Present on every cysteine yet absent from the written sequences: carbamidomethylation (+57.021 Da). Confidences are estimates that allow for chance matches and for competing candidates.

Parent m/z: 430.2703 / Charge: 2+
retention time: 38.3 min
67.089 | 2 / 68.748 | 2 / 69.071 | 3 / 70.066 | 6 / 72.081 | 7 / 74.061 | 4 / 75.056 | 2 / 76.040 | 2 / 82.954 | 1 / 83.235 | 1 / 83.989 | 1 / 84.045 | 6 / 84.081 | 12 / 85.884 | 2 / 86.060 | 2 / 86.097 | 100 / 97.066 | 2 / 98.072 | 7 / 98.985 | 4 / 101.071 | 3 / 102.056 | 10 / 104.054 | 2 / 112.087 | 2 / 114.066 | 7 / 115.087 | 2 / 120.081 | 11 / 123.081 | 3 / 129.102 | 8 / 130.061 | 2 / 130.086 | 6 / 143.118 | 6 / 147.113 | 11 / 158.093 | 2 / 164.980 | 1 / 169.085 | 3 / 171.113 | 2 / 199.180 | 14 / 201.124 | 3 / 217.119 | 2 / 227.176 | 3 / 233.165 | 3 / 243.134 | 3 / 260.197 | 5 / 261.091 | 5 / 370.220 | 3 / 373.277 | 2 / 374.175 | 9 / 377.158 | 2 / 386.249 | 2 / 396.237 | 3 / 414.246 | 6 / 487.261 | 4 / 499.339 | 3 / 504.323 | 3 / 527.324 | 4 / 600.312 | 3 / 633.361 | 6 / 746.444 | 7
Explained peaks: 84.045 (Imm-E-H2O) | 84.081 (Imm-K-NH3) | 86.097 (Imm-L/I) | 102.056 (Imm-E) | 104.054 (Imm-M) | 129.102 (y1-H2O) | 130.086 (y1-NH3) | 147.113 (y1) | 199.180 (a2) | 227.176 (b2) | 243.134 (int LE) | 260.197 (y2) | 261.091 (int EM) | 373.277 (y3) | 374.175 (int LEM) | 487.261 (b4) | 504.323 (y4) | 633.361 (y5) | 746.444 (y6)
Plausible peptides:
1. ILEMLIK (0.99)
Elemental formula: C40H74N8O10S; Calculated monoisotopic mass: 858.5249 Da; Mass error: +1.4 ppm; Explained intensity: 63%; Bond coverage: 6 of 6; Precursor neutral mass: 858.526 Da; Order taken from the database: none

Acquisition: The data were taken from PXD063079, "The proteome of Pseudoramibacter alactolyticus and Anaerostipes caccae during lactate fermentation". The study's record names Anaerostipes caccae and Pseudoramibacter alactolyticus. Sample details: material: cells; time: mid-exponential phase. Digestion: trypsin. These are HCD spectra acquired on Q Exactive.